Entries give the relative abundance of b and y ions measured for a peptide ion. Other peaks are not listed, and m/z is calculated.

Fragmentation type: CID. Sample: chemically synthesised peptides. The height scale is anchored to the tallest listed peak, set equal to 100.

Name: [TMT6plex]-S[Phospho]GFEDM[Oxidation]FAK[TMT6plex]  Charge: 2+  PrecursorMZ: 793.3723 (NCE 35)
- 376.28 : 26 y1
- 397.17 : 24 b1
- 447.31 : 17 y2
- 454.19 : 2 b2
- 493.25 : 1 y6^2
- 594.38 : 19 y3
- 595.29 : 3 y8^2
- 601.26 : 11 b3
- 730.30 : 35 b4
- 741.42 : 91 y4
- 845.33 : 100 b5
- 856.44 : 28 y5
- 985.49 : 10 y6
- 992.36 : 7 b6
- 1132.55 : 5 y7
- 1139.43 : 9 b7
- 1189.58 : 42 y8
- 1210.47 : 16 b8

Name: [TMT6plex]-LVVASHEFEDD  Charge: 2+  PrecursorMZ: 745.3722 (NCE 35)
- 249.07 : 1 y2
- 343.25 : 3 b1
- 418.76 : 2 b6^2
- 442.32 : 8 b2
- 483.28 : 14 b7^2
- 524.71 : 2 y9^2
- 525.18 : 3 y4
- 541.39 : 3 b3
- 556.82 : 7 b8^2
- 574.25 : 2 y10^2
- 612.43 : 18 b4
- 621.34 : 75 b9^2
- 654.23 : 2 y5
- 678.85 : 100 b10^2
- 699.46 : 7 b5
- 791.28 : 2 y6
- 836.52 : 3 b6
- 878.32 : 2 y7
- 949.35 : 1 y8
- 965.56 : 4 b7
- 1048.42 : 4 y9
- 1147.49 : 2 y10

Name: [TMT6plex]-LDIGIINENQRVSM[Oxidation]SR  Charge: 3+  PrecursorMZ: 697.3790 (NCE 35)
- 262.15 : 3 y2
- 343.25 : 14 b1
- 376.20 : 3 y6^2
- 409.19 : 1 y3
- 440.23 : 2 y7^2
- 458.28 : 100 b2
- 496.22 : 13 y4
- 497.25 : 54 y8^2
- 561.77 : 4 y9^2
- 571.37 : 11 b3
- 595.29 : 15 y5
- 618.79 : 6 y10^2
- 628.39 : 37 b4
- 675.33 : 61 y11^2
- 731.88 : 6 y12^2
- 741.47 : 61 b5
- 748.43 : 30 b11^2
- 751.39 : 2 y6
- 760.39 : 20 y13^2
- 797.96 : 12 b12^2
- 816.93 : 75 y14^2
- 841.48 : 10 b13^2
- 854.55 : 26 b6
- 874.44 : 34 y15^2
- 879.45 : 1 y7
- 914.99 : 4 b14^2
- 958.51 : 28 b15^2
- 968.60 : 54 b7
- 1097.64 : 31 b8
- 1211.68 : 3 b9
- 1236.57 : 3 y10

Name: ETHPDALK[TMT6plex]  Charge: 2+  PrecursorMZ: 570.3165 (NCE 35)
- 368.16 : 22 b3
- 376.28 : 17 y1
- 386.74 : 12 y5^2
- 455.27 : 36 y6^2
- 465.21 : 1 b4
- 489.36 : 11 y2
- 505.80 : 23 y7^2
- 560.40 : 14 y3
- 580.24 : 2 b5
- 651.27 : 3 b6
- 675.42 : 7 y4
- 764.36 : 5 b7
- 772.48 : 100 y5

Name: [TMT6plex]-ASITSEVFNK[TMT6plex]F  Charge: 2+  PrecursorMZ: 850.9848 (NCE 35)
- 301.21 : 7 b1
- 388.24 : 8 b2
- 442.27 : 2 y5^2
- 501.32 : 7 b3
- 506.79 : 1 y6^2
- 523.34 : 7 y2
- 550.30 : 3 y7^2
- 600.83 : 3 y8^2
- 602.37 : 8 b4
- 637.39 : 11 y3
- 657.37 : 6 y9^2
- 689.40 : 13 b5
- 700.88 : 2 y10^2
- 768.45 : 100 b10^2
- 784.46 : 16 y4
- 818.45 : 83 b6
- 883.52 : 13 y5
- 917.51 : 14 b7
- 1012.57 : 7 y6
- 1064.58 : 7 b8
- 1099.60 : 12 y7
- 1178.63 : 4 b9
- 1200.65 : 14 y8
- 1313.73 : 4 y9
- 1400.76 : 3 y10

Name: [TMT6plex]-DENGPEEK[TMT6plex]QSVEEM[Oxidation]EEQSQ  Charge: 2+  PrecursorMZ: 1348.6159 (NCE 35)
- 474.24 : 17 b2
- 588.28 : 28 b3
- 645.30 : 17 b4
- 742.36 : 6 b5
- 743.38 : 8 b9^2
- 767.29 : 3 y6
- 786.90 : 17 b10^2
- 836.43 : 22 b11^2
- 871.40 : 42 b6
- 896.33 : 6 y7
- 900.95 : 53 b12^2
- 965.48 : 92 b13^2
- 977.94 : 3 y14^2
- 1000.44 : 56 b7
- 1025.37 : 6 y8
- 1038.99 : 22 b14^2
- 1103.51 : 56 b15^2
- 1168.04 : 61 b16^2
- 1176.52 : 14 y18^2
- 1211.47 : 3 y10
- 1232.07 : 100 b17^2
- 1275.58 : 72 b18^2
- 1357.70 : 19 b8
- 1485.76 : 53 b9
- 1572.79 : 19 b10
- 1671.86 : 50 b11
- 1696.79 : 22 y12
- 1800.90 : 42 b12
- 1825.83 : 14 y13
- 1929.94 : 25 b13

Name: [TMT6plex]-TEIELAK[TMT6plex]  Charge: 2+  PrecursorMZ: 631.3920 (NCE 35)
- 331.22 : 20 b1
- 345.22 : 2 y4^2
- 376.28 : 51 y1
- 401.77 : 2 y5^2
- 447.31 : 61 y2
- 460.26 : 100 b2
- 466.29 : 2 y6^2
- 560.40 : 84 y3
- 573.34 : 50 b3
- 689.44 : 75 y4
- 702.39 : 96 b4
- 802.52 : 78 y5
- 815.47 : 47 b5
- 886.51 : 39 b6
- 931.57 : 41 y6

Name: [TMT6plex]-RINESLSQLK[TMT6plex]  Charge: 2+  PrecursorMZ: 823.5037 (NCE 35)
- 376.28 : 74 y1
- 386.27 : 23 b1
- 471.78 : 6 b6^2
- 489.36 : 35 y2
- 499.36 : 7 b2
- 515.30 : 3 b7^2
- 517.31 : 5 y7^2
- 579.33 : 13 b8^2
- 613.40 : 18 b3
- 617.42 : 18 y3
- 630.87 : 5 y9^2
- 635.87 : 7 b9^2
- 704.45 : 39 y4
- 742.44 : 80 b4
- 817.53 : 11 y5
- 829.47 : 4 b5
- 904.57 : 100 y6
- 942.56 : 17 b6
- 1029.59 : 15 b7
- 1033.61 : 14 y7
- 1147.65 : 20 y8
- 1157.65 : 30 b8
- 1260.74 : 40 y9
- 1270.73 : 43 b9

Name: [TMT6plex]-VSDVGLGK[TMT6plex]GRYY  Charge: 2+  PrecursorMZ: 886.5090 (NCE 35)
- 329.24 : 10 b1
- 416.27 : 6 b2
- 486.78 : 3 y6^2
- 501.25 : 2 y3
- 531.30 : 87 b3
- 543.32 : 1 y7^2
- 558.27 : 11 y4
- 571.83 : 3 y8^2
- 607.88 : 3 b8^2
- 621.36 : 92 y9^2
- 630.37 : 10 b4
- 636.39 : 1 b9^2
- 678.88 : 5 y10^2
- 687.39 : 10 b5
- 714.44 : 34 b10^2
- 722.39 : 7 y11^2
- 795.97 : 30 b11^2
- 800.47 : 14 b6
- 857.49 : 6 b7
- 915.52 : 4 y5
- 972.55 : 15 y6
- 1085.63 : 8 y7
- 1142.65 : 25 y8
- 1214.75 : 6 b8
- 1241.72 : 100 y9
- 1271.77 : 2 b9
- 1356.75 : 6 y10
- 1443.78 : 24 y11

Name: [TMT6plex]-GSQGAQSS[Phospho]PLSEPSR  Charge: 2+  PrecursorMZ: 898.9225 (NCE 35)
- 287.19 : 2 b1
- 359.20 : 19 y3
- 374.22 : 3 b2
- 476.71 : 2 y8^2
- 488.25 : 15 y4
- 502.28 : 4 b3
- 559.30 : 7 b4
- 575.28 : 12 y5
- 584.26 : 5 y10^2
- 630.34 : 9 b5
- 648.29 : 4 y12^2
- 688.36 : 2 y6
- 712.31 : 2 y13^2
- 755.83 : 4 y14^2
- 758.40 : 21 b6
- 785.42 : 100 y7
- 845.43 : 97 b7
- 952.41 : 3 y8
- 1012.43 : 2 b8
- 1039.45 : 3 y9
- 1167.50 : 2 y10
- 1222.57 : 8 b10
- 1238.54 : 4 y11
- 1295.56 : 5 y12
- 1309.60 : 3 b11
- 1423.62 : 3 y13
- 1438.64 : 9 b12
- 1622.73 : 7 b14

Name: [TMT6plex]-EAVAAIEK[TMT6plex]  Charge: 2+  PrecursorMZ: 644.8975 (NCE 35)
- 345.22 : 4 y4^2
- 359.21 : 50 b1
- 376.28 : 57 y1
- 430.25 : 68 b2
- 465.79 : 30 y7^2
- 505.32 : 57 y2
- 529.32 : 93 b3
- 600.36 : 95 b4
- 618.40 : 49 y3
- 671.39 : 57 b5
- 689.44 : 63 y4
- 760.48 : 100 y5
- 784.48 : 43 b6
- 859.55 : 40 y6
- 913.52 : 45 b7
- 930.58 : 56 y7

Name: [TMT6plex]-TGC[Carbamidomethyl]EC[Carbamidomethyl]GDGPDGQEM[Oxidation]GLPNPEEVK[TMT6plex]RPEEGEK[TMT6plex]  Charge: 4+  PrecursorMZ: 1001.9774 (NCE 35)
- 376.28 : 1 y1
- 510.64 : 1 y9^3
- 537.29 : 2 y7^2
- 548.27 : 2 b3
- 553.65 : 2 y10^3
- 562.34 : 2 y3
- 629.02 : 5 y12^3
- 677.31 : 5 b4
- 691.38 : 2 y4
- 699.38 : 27 y14^3
- 715.92 : 1 y8^2
- 737.08 : 3 y15^3
- 756.09 : 4 y16^3
- 765.46 : 3 y9^2
- 805.10 : 4 y17^3
- 829.98 : 3 y10^2
- 837.34 : 7 b5
- 848.11 : 2 y18^3
- 890.80 : 2 y19^3
- 894.36 : 5 b6
- 909.81 : 48 y20^3
- 917.48 : 3 y6
- 943.03 : 19 y12^2
- 948.15 : 7 y21^3
- 980.50 : 6 y22^3
- 1009.39 : 30 b7
- 1048.57 : 100 y14^2
- 1056.86 : 1 y25^3
- 1066.41 : 8 b8
- 1105.12 : 4 y15^2
- 1110.20 : 2 y26^3
- 1133.63 : 8 y16^2
- 1148.52 : 2 b27^3
- 1207.14 : 6 y17^2
- 1210.54 : 1 b29^3
- 1225.56 : 2 y29^3
- 1271.66 : 5 y18^2
- 1278.49 : 19 b10
- 1335.51 : 4 b11
- 1364.20 : 2 y20^2
- 1421.72 : 2 y21^2
- 1463.57 : 4 b12
- 1466.66 : 2 b23^2
- 1592.62 : 3 b13
- 1593.24 : 2 b25^2
- 1909.76 : 4 b16

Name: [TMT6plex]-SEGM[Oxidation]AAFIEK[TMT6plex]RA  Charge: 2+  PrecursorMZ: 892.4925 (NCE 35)
- 317.20 : 7 b1
- 446.24 : 26 b2
- 496.81 : 5 y6^2
- 503.27 : 7 b3
- 532.33 : 5 y7^2
- 567.85 : 9 y8^2
- 603.41 : 100 y3
- 641.36 : 5 y9^2
- 650.30 : 9 b4
- 669.87 : 21 y10^2
- 721.34 : 16 b5
- 732.46 : 26 y4
- 734.40 : 7 y11^2
- 769.92 : 7 b10^2
- 792.38 : 14 b6
- 845.54 : 16 y5
- 847.97 : 63 b11^2
- 939.44 : 9 b7
- 992.61 : 19 y6
- 1052.53 : 9 b8
- 1063.65 : 14 y7
- 1134.68 : 12 y8
- 1181.57 : 42 b9
- 1338.74 : 14 y10
- 1467.78 : 5 y11